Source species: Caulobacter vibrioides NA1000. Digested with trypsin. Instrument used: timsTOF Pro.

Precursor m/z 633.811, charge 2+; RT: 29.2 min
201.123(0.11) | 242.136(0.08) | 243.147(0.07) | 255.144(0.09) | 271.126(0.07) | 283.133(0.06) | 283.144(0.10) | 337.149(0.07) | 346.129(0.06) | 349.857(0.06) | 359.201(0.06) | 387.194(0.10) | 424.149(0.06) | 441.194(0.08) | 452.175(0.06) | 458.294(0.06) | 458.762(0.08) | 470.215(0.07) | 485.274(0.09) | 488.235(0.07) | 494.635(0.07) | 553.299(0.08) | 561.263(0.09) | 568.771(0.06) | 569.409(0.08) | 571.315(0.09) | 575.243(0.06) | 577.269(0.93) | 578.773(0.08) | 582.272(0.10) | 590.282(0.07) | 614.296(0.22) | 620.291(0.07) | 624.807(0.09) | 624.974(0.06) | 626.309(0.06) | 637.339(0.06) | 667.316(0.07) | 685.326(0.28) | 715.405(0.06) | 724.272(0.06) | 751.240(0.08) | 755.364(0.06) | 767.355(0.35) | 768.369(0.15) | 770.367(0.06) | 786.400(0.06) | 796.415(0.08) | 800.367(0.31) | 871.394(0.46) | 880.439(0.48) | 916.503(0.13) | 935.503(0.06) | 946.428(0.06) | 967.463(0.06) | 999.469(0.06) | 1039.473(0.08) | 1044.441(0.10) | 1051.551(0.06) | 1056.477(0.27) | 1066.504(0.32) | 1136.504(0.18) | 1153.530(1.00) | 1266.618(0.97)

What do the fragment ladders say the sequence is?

The 2+ precursor ion, m/z 633.811, has neutral mass 1265.607 Da.

y series read C-terminus first; origin at water plus a proton (19.018):
y? 614.296: +595.278 = residues left unassigned
y? 685.326: +71.030 = A
y? 800.367: +115.041 = tentatively D
y? 871.394: +71.027 = A
y? 999.469: +128.075 = Q
y? 1056.477: +57.008 = G
y? 1153.530: +97.053 = P
What remains between the final y ion and the whole peptide (MH+)? 113.08 = L/I

The steps fix LPGQA<gap 115.041>A<gap 595.278>, where a mass stands for residues that they leave open. Mass does not tell L from I, so L stands for either.

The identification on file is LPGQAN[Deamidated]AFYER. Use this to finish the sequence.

115.041 = N[Deamidated] (calculated 115.027)
595.278 = FYER (calculated 595.275)
Peptide mass: 1265.604 Da (calculated).

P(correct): 99%
Peaks accounted for:
614.296 y4
685.326 y5
800.367 y6
871.394 y7
999.469 y8
1056.477 y9
1153.530 y10
577.269 y10^2
667.316 y5-H2O
1136.504 y10-NH3
946.428 b9-NH3
624.807 parent-H2O^2
1266.618 parent